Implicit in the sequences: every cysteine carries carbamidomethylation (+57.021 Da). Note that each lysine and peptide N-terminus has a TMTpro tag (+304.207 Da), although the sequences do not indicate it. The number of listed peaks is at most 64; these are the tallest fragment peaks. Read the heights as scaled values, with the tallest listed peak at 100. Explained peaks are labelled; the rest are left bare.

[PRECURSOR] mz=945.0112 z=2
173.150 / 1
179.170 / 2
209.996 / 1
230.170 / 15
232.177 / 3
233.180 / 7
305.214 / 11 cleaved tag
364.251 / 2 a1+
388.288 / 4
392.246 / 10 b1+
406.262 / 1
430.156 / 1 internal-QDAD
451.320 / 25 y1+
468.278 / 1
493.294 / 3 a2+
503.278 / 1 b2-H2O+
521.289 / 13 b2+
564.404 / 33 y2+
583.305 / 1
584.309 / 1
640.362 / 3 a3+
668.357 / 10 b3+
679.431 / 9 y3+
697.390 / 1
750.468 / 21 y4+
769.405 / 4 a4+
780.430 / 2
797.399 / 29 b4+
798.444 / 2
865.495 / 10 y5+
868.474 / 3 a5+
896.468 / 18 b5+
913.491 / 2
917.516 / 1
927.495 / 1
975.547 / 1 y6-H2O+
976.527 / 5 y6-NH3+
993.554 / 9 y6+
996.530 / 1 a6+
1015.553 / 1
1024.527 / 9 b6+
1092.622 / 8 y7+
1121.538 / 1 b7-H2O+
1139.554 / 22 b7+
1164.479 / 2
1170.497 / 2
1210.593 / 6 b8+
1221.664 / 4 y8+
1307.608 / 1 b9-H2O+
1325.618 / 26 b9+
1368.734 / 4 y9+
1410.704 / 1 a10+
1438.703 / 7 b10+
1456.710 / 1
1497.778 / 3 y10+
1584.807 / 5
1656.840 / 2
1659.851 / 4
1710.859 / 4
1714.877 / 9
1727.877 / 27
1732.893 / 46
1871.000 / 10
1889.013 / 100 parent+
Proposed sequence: SEFEVQDADLK [firm, 99%]
Mods: only the fixed ones
Precursor mass error: +0.2 ppm
Bond coverage: 10 of 10
Protein: Proliferation-associated protein 2G4 (PA2G4, A0A9F5II17)
Residues: 291-301
Taxon: Python bivittatus

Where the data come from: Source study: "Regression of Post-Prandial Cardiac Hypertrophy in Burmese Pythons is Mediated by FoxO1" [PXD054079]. Sample source (organism): Python bivittatus. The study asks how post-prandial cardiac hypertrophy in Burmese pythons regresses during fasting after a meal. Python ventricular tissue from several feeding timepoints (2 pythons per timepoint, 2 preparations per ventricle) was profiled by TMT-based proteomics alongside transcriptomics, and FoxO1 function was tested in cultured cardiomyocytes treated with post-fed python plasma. Sample details: material: heart ventricle tissue; mixed: pooled feeding timepoints (TMT multiplex). Cleaved with trypsin. MS instrument: Q Exactive HF-X. Fragment peaks have been charge-reduced to 1+ wherever their charge could be determined.